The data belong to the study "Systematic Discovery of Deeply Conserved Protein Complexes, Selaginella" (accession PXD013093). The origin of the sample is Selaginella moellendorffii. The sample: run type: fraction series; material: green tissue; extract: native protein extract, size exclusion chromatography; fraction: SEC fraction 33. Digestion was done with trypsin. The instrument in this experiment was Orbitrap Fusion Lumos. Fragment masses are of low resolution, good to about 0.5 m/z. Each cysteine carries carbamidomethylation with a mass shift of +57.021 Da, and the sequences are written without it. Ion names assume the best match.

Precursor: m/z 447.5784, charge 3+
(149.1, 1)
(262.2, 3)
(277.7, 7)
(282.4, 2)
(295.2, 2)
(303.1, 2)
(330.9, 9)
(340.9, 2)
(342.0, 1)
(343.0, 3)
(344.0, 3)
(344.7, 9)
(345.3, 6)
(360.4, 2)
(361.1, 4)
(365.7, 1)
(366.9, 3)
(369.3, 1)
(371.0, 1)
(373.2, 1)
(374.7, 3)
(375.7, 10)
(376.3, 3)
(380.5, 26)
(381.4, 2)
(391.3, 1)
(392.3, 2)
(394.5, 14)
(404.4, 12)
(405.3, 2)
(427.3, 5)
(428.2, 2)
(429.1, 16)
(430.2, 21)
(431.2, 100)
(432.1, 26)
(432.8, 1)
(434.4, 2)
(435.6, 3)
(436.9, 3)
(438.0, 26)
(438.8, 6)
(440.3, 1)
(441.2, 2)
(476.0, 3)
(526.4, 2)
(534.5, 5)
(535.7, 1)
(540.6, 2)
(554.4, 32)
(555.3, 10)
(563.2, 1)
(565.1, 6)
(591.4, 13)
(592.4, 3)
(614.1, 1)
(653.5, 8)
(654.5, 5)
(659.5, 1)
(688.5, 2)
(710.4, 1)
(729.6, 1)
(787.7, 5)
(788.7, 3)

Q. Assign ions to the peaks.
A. y2 = 262.2, y4 = 554.4, y5 = 653.5, y6^2 = 375.7, y7^2 = 404.4, y10^2 = 565.1, b5 = 534.5, b6 = 591.4, b7^2 = 344.7, b8 = 787.7, b8^2 = 394.5, b9^2 = 476.0, b10^2 = 540.6, y4 iso1 = 555.3, b6 iso1 = 592.4, b8 iso1 = 788.7

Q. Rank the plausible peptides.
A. VIHAIGPVYEDK (prob. 99%)

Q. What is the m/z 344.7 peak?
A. m/z 344.7 is identified as b7^2, representing the first 7 residues (VIHAIGP), charge 2+.

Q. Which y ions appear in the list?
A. y2, y4, y5, y6, y7 and y10.

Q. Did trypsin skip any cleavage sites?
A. Missed sites: 0.

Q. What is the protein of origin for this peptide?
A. Macro domain-containing protein (SELMODRAFT_107247, D8S1X2), residues 123 to 134.